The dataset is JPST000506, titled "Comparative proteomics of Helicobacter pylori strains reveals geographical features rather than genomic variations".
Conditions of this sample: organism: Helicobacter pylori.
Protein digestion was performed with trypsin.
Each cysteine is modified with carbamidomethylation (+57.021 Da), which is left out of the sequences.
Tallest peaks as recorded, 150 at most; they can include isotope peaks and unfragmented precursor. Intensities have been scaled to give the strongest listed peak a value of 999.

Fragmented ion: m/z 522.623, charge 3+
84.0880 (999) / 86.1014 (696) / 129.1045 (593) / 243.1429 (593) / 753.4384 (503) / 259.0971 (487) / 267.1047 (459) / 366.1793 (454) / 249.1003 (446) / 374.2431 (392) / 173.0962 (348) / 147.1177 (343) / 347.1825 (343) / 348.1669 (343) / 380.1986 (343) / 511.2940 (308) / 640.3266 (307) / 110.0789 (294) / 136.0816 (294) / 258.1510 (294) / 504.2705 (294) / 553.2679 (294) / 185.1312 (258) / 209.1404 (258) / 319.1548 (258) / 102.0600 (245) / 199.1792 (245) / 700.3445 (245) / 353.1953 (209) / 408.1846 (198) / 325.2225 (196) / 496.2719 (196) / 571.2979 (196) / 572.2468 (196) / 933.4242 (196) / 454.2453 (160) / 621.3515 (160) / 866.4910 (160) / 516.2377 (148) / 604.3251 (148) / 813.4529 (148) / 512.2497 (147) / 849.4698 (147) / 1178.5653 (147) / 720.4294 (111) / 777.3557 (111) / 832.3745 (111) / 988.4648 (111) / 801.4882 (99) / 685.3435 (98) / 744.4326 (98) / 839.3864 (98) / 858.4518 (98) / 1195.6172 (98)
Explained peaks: 129.10 y1-H2O, 147.12 y1, 258.15 y2-NH3, 348.17 internal EHV-H2O, 366.18 internal EHV, 374.24 y3, 511.29 y4, 571.30 b5, 640.33 y5, 700.34 b6, 753.44 y6, 813.45 b7, 849.47 y7-NH3, 866.49 y7, 1178.57 y10-NH3, 1195.62 y10
ID: KIEAEELLEHVQK, 99%
Monoisotopic mass: 1564.8461 Da | Explained intensity: 32% | Bonds covered: 8 of 12 | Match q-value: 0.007 | Observed mass: 1564.847 Da | Order not shown by the fragments: K1-E3, A4-E5, V11-Q12